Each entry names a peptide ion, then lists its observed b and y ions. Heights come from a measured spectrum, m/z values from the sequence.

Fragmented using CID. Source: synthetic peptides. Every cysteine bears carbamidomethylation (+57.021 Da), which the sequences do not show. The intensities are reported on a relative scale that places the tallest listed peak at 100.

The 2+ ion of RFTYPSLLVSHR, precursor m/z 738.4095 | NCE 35
304.177: 9 b2 | 312.178: 9 y2 | 399.210: 11 y3 | 405.224: 10 b3 | 406.243: 4 y7++ | 433.232: 3 b7++ | 454.769: 6 y8++ | 498.278: 9 y4 | 536.301: 8 y9++ | 539.308: 9 b9++ |
568.288: 22 b4 | 586.825: 8 y10++ | 611.362: 16 y5 | 651.354: 16 b11++ | 665.341: 14 b5 | 724.446: 19 y6 | 752.373: 9 b6 | 811.478: 8 y7 | 865.457: 24 b7 | 908.531: 56 y8 |
978.541: 29 b8 | 1071.595: 25 y9 | 1077.609: 46 b9 | 1164.641: 38 b10 | 1172.642: 39 y10 | 1301.700: 100 b11 | 1319.711: 53 y11

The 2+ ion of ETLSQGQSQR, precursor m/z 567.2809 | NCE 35
175.119: 17 y1 | 231.098: 3 b2 | 288.148: 1 y5++ | 303.178: 12 y2 | 344.182: 8 b3 | 352.178: 3 y6++ | 390.210: 61 y3 | 395.694: 40 y7++ | 431.214: 7 b4 | 452.236: 28 y8++ |
502.760: 4 y9++ | 518.268: 36 y4 | 575.290: 100 y5 | 616.294: 2 b6 | 703.348: 40 y6 | 744.352: 12 b7 | 790.380: 49 y7 | 831.384: 2 b8 | 903.464: 11 y8 | 959.443: 5 b9

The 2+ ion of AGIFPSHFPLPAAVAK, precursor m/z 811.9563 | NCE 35
242.150: 3 b3 | 317.218: 3 y3 | 388.255: 4 y4 | 389.218: 5 b4 | 429.219: 1 b8++ | 457.279: 2 y9++ | 459.293: 2 y5 | 477.745: 1 b9++ | 486.271: 2 b5 | 525.808: 8 y10++ |
534.287: 1 b10++ | 556.345: 25 y6 | 569.324: 5 y11++ | 573.303: 4 b6 | 582.814: 2 b11++ | 617.851: 100 y12++ | 618.332: 100 b12++ | 653.851: 15 b13++ | 669.429: 4 y7 | 691.385: 67 y13++ |
703.385: 8 b14++ | 710.362: 21 b7 | 738.904: 5 b15++ | 747.927: 6 y14++ | 766.482: 92 y8 | 776.438: 6 y15++ | 857.430: 40 b8 | 913.551: 46 y9 | 954.483: 2 b9 | 1050.609: 15 y10 |
1067.567: 27 b10 | 1137.641: 12 y11 | 1164.620: 2 b11 | 1234.694: 57 y12 | 1235.657: 45 b12 | 1306.694: 8 b13 | 1381.763: 3 y13 | 1405.763: 17 b14 | 1476.800: 7 b15 | 1494.847: 2 y14 |
1551.868: 1 y15

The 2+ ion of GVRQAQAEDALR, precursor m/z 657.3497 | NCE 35
288.203: 2 y2 | 313.198: 10 b3 | 356.198: 1 b7++ | 359.240: 60 y3 | 420.720: 1 b8++ | 437.225: 1 y8++ | 441.257: 3 b4 | 474.267: 16 y4 | 478.233: 3 b9++ | 501.254: 1 y9++ |
512.294: 5 b5 | 513.752: 3 b10++ | 579.305: 7 y10++ | 603.310: 8 y5 | 628.839: 5 y11++ | 640.353: 81 b6 | 674.347: 12 y6 | 711.390: 5 b7 | 802.405: 9 y7 | 840.432: 18 b8 |
873.442: 16 y8 | 955.459: 100 b9 | 1001.501: 15 y9 | 1026.496: 9 b10 | 1139.580: 23 b11 | 1157.602: 4 y10

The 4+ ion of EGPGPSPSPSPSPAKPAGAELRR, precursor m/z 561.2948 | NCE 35
175.119: 1 y1 | 187.071: 1 b2 | 222.656: 1 y3++ | 234.473: 1 y6+++ | 258.152: 1 y7+++ | 284.124: 1 b3 | 287.177: 1 y4++ | 290.503: 1 y8+++ | 331.220: 1 y2 | 341.146: 3 b4 |
351.206: 1 y6++ | 389.232: 5 y11+++ | 418.242: 1 y12+++ | 435.251: 1 y8++ | 438.198: 2 b5 | 444.304: 2 y3 | 450.593: 14 y13+++ | 499.299: 1 y9++ | 511.955: 43 y15+++ | 525.230: 2 b6 |
534.817: 2 y10++ | 540.965: 13 y16+++ | 573.316: 100 y17+++ | 573.347: 100 y4 | 583.344: 11 y11++ | 602.327: 17 y18+++ | 626.860: 3 y12++ | 634.678: 67 y19+++ | 644.384: 1 y5 | 653.685: 13 y20+++ |
675.386: 20 y13++ | 686.036: 4 y21+++ | 701.405: 1 y6 | 705.043: 1 y22+++ | 709.315: 1 b8 | 718.902: 5 y14++ | 735.865: 1 b16++ | 767.428: 23 y15++ | 772.442: 1 y7 | 810.944: 2 y16++ |
859.471: 3 y17++ | 869.495: 1 y8 | 893.400: 1 b10 | 899.934: 1 b20++ | 902.987: 1 y18++ | 951.513: 1 y19++ | 956.476: 1 b21++ | 990.453: 1 b11 | 997.590: 1 y9 | 1077.485: 1 b12 |
1245.575: 1 b14

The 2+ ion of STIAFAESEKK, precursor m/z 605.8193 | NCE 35
189.087: 4 b2 | 275.208: 19 y2 | 302.171: 11 b3 | 310.666: 1 y5++ | 346.185: 1 y6++ | 373.208: 18 b4 | 404.250: 3 y3 | 419.719: 4 y7++ | 455.237: 16 y8++ | 491.282: 20 y4 |
511.779: 80 y9++ | 520.277: 4 b5 | 562.303: 8 y10++ | 591.314: 4 b6 | 620.325: 17 y5 | 691.362: 58 y6 | 720.356: 5 b7 | 807.388: 2 b8 | 838.430: 100 y7 | 909.468: 86 y8 |
936.431: 8 b9 | 1022.552: 20 y9 | 1064.526: 5 b10 | 1123.599: 1 y10

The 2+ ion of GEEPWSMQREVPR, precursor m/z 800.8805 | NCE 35
272.172: 5 y2 | 316.114: 1 b3 | 371.240: 10 y3 | 392.725: 1 y6++ | 413.167: 1 b4 | 458.245: 1 y7++ | 500.283: 4 y4 | 501.761: 5 y8++ | 551.243: 1 b9++ | 599.246: 2 b5 |
643.327: 100 y10++ | 656.384: 2 y5 | 665.298: 1 b11++ | 686.278: 3 b6 | 707.848: 68 y11++ | 772.370: 24 y12++ | 784.442: 5 y6 | 817.319: 1 b7 | 915.483: 3 y7 | 945.377: 1 b8 |
1002.515: 1 y8 | 1101.478: 2 b9 | 1188.594: 1 y9 | 1230.521: 14 b10 | 1285.647: 1 y10 | 1329.589: 11 b11 | 1414.690: 1 y11 | 1426.642: 3 b12